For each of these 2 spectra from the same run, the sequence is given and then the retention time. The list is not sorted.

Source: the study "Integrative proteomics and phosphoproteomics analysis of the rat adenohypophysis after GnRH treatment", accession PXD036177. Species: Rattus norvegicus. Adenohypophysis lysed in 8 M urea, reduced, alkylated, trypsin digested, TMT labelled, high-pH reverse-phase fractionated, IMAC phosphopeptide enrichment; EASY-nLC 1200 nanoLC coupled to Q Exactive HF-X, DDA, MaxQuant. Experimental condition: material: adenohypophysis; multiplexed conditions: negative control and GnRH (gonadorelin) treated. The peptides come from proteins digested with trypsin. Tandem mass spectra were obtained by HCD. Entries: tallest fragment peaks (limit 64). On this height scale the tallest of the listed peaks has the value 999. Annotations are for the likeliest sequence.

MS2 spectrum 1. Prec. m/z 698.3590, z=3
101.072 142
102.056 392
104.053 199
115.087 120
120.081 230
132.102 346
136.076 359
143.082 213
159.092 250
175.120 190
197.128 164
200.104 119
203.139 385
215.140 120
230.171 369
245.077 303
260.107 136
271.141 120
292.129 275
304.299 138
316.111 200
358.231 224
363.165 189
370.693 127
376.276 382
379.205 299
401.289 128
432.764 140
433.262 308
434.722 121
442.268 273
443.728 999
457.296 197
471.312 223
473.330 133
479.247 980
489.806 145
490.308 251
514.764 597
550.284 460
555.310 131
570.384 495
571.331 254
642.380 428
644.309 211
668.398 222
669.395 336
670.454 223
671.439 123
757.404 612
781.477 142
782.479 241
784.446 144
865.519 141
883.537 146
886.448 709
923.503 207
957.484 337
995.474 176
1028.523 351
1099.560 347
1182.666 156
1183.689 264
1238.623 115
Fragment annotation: 101.072: imm Q, 102.056: imm E, 104.053: imm M, 132.102: y1, 136.076: imm Y, 203.139: y2, 230.171: intact tag, 260.107: int. AMG, 271.141: int. QAA, 363.165: int. YQA, 457.296: b2, 642.380: b4, 757.404: b5, 886.448: b6, 957.484: b7, 1028.523: b8, 1099.560: b9
ID: [TMT6plex]-NINADEAAAMGAVYQAAAL
Confidence: 99%
Other possibilities: none close
RT: 51.0 min

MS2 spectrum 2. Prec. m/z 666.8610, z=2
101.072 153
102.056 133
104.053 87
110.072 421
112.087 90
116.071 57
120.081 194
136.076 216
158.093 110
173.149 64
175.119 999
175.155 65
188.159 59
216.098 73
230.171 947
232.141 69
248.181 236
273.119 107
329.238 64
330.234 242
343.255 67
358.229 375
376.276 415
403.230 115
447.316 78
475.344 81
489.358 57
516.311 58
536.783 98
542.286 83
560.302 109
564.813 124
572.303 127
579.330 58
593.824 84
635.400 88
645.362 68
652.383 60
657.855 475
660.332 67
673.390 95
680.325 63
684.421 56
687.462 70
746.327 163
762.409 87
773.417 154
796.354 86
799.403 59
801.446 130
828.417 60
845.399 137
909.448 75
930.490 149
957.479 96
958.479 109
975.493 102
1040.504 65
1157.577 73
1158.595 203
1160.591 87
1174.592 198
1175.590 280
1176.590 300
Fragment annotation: 101.072: imm Q, 102.056: imm E, 112.087: imm R-NH3, 158.093: y1-NH3, 175.119: y1, 230.171: intact tag, 273.119: y2-NH3, 330.234: a1, 358.229: b1, 403.230: y3, 560.302: b2, 657.855: precursor-H2O(2+), 660.332: y5, 673.390: b3, 773.417: y6, 801.446: b4, 930.490: b5, 957.479: y7-H2O, 958.479: y7-H2O+i, 975.493: y7, 1158.595: b7
ID: [TMT6plex]-QW[Oxidation]LQEIDR
Confidence: 90%
Other possibilities: none close
RT: 41.5 min